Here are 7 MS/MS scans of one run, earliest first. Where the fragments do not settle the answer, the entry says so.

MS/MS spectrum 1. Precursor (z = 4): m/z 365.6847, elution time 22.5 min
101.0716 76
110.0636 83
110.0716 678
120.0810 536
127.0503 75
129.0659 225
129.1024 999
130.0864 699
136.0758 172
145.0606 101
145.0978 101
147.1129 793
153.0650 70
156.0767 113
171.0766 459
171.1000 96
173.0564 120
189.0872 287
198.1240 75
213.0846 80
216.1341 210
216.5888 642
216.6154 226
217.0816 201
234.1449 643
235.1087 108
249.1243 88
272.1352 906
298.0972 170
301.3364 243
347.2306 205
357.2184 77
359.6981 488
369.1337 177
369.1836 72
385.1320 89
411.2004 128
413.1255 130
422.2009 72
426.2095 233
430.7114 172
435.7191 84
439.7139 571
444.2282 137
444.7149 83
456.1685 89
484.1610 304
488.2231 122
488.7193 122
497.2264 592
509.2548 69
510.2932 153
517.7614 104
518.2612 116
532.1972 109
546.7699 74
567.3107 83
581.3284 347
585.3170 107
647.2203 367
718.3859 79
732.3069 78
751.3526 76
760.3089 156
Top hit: RDPGFDRGQFHK 65%
Ions assigned: Imm-Q = 101.0716 | Imm-H = 110.0716 | Imm-F = 120.0810 | y1-H2O = 129.1024 | y1-NH3 = 130.0864 | y1 = 147.1129 | b2 = 272.1352 | b3 = 369.1836 | b4 = 426.2095 | y7-NH3^2 = 435.7191 | y7^2 = 444.2282 | y8^2 = 517.7614 | y8^2 isotope = 518.2612
Probably mixed in: TDGCHAYLSK [z=3] - b2 = 217.0816 | y2 = 234.1449 | y3 = 347.2306 | y4 = 510.2932 | y5 = 581.3284 | y6 = 718.3859

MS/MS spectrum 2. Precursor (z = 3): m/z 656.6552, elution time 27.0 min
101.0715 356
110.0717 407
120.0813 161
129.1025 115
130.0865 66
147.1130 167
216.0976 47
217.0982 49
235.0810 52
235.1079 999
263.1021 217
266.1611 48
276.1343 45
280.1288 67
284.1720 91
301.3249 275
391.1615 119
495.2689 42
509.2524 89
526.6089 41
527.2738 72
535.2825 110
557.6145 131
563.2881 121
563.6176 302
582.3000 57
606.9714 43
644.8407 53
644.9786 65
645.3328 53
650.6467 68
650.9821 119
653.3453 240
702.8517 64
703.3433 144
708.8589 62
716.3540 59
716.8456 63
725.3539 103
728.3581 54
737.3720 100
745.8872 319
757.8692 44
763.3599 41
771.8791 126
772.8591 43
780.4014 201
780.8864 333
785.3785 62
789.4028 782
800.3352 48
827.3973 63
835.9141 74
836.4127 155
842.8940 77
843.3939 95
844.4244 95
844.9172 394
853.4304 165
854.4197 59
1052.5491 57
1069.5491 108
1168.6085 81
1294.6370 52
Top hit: DFQSGQHVMVRTSPNHK 99%
Calculated mass: 1966.9432 Da
Ions assigned: Imm-Q = 101.0715 | Imm-H = 110.0717 | Imm-F = 120.0813 | y1-H2O = 129.1025 | y1-NH3 = 130.0865 | y1 = 147.1130 | internal-QS = 216.0976 | a2 = 235.1079 | b2 = 263.1021 | y2-H2O = 266.1611 | internal-FQ = 276.1343 | y2 = 284.1720 | b3 = 391.1615 | y4 = 495.2689 | y9^2 = 535.2825 | y5 = 582.3000 | y11-NH3^2 = 644.8407 | precursor-H2O^3 = 650.6467 | precursor-NH3^3 = 650.9821 | y11^2 = 653.3453 | y12-NH3^2 = 708.8589 | y13-NH3^2 = 737.3720 | y13^2 = 745.8872 | y14-H2O^2 = 780.4014 | y14-NH3^2 = 780.8864 | y14^2 = 789.4028 | b7 = 800.3352 | b15^2 = 842.8940 | b15^2 isotope = 843.3939 | y15-H2O^2 = 844.4244 | y15-NH3^2 = 844.9172 | y15^2 = 853.4304 | y9 = 1069.5491

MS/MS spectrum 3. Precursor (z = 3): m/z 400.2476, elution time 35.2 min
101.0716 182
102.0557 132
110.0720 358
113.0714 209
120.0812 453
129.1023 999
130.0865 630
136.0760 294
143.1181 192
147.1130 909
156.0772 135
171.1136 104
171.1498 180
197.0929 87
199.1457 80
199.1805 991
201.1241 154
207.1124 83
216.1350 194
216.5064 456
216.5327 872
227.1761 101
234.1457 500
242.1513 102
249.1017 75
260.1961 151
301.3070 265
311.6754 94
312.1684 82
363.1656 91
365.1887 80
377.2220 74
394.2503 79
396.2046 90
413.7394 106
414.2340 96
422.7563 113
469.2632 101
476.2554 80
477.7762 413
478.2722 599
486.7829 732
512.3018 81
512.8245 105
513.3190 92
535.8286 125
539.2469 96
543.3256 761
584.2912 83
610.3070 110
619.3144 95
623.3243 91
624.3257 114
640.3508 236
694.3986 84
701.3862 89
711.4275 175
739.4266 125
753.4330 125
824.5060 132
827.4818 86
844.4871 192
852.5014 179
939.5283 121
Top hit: LLQQRLNVSK 90%
Calculated mass: 1197.7194 Da
Ions assigned: Imm-Q = 101.0716 | y1-H2O = 129.1023 | y1-NH3 = 130.0865 | y1 = 147.1130 | a2 = 199.1805 | y2-H2O = 216.1350 | b2 = 227.1761 | y2 = 234.1457 | internal-LQ = 242.1513 | internal-LNVS = 414.2340 | y7^2 = 422.7563 | y8-H2O^2 = 477.7762 | y8-NH3^2 = 478.2722 | y8^2 = 486.7829 | y9^2 = 543.3256 | y7-NH3 = 827.4818

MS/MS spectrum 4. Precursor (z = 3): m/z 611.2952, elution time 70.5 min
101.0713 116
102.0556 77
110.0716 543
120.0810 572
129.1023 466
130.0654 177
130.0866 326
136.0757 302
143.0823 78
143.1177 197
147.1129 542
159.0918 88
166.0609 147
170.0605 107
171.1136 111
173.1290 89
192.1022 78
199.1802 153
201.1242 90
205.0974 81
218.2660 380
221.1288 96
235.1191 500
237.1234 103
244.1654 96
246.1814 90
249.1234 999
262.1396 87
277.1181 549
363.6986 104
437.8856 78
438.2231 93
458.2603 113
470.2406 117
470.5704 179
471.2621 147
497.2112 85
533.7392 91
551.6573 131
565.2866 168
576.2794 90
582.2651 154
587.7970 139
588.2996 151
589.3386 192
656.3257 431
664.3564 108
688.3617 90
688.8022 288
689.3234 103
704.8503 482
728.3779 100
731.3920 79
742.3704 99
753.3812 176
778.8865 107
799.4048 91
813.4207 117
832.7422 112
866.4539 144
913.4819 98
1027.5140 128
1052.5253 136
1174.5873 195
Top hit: no reliable match

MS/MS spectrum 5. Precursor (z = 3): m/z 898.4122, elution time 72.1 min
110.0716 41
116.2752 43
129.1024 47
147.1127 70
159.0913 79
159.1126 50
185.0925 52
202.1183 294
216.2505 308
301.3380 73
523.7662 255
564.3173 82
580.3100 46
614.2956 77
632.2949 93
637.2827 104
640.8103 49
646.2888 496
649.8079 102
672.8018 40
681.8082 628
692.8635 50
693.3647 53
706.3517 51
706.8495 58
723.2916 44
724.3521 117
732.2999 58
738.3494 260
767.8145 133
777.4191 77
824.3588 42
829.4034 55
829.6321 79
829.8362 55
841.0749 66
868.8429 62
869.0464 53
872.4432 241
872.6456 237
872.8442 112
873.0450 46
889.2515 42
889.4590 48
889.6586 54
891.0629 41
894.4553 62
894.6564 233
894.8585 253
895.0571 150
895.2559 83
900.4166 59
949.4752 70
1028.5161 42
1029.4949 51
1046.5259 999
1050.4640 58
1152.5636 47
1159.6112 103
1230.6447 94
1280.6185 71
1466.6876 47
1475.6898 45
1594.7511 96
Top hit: none found

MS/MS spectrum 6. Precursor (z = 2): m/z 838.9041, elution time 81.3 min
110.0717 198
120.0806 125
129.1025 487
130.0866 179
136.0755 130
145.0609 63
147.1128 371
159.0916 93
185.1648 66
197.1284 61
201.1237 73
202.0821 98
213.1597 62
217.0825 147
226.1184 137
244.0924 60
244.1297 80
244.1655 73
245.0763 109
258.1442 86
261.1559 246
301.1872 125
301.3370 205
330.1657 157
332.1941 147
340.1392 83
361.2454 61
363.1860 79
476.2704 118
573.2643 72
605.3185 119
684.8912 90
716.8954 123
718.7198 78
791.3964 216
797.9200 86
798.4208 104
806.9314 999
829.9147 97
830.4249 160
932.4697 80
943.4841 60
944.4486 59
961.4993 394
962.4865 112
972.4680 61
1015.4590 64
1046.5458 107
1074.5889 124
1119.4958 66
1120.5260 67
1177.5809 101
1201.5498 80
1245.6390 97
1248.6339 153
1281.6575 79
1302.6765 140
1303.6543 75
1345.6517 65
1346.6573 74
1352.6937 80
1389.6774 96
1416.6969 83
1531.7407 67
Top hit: unidentified

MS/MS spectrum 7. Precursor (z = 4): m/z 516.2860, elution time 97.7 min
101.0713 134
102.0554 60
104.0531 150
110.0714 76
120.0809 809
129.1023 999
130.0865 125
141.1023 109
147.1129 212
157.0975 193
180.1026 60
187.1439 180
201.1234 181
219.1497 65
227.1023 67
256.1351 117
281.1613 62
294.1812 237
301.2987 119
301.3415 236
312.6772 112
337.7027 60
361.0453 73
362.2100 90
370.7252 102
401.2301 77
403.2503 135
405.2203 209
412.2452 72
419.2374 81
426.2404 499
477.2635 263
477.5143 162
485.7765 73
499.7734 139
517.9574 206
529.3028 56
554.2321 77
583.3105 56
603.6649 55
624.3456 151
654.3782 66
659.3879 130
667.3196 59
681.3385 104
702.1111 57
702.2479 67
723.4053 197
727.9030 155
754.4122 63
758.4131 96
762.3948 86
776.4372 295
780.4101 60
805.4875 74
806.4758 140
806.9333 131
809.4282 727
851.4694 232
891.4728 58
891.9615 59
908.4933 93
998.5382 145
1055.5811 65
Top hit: GVPAARDIVQFVPFRDFK 90%
Calculated mass: 2061.1160 Da
Ions assigned: Imm-Q = 101.0713 | Imm-F = 120.0809 | a2 = 129.1023 | y1-NH3 = 130.0865 | y1 = 147.1129 | b2 = 157.0975 | y2 = 294.1812 | internal-PFR = 401.2301 | y6^2 = 405.2203 | y16^4 = 477.2635 | y16^4 isotope = 477.5143 | y9-H2O^2 = 583.3105 | y15^3 = 603.6649 | internal-PAARDI = 624.3456 | y6 = 809.4282 | y7-NH3 = 891.4728 | y7 = 908.4933 | y8 = 1055.5811

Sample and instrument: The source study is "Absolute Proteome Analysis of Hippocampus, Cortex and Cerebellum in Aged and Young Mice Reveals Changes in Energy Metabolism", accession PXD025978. The sample was sourced from Mus musculus. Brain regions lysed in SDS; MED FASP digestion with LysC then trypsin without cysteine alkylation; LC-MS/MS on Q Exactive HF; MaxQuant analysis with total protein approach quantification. Experimental condition: strain: C57BL/10J; extract: SDS lysate, MED FASP LysC and trypsin digest. Peptides were generated by digestion with trypsin. Measured on Q Exactive HF (HCD).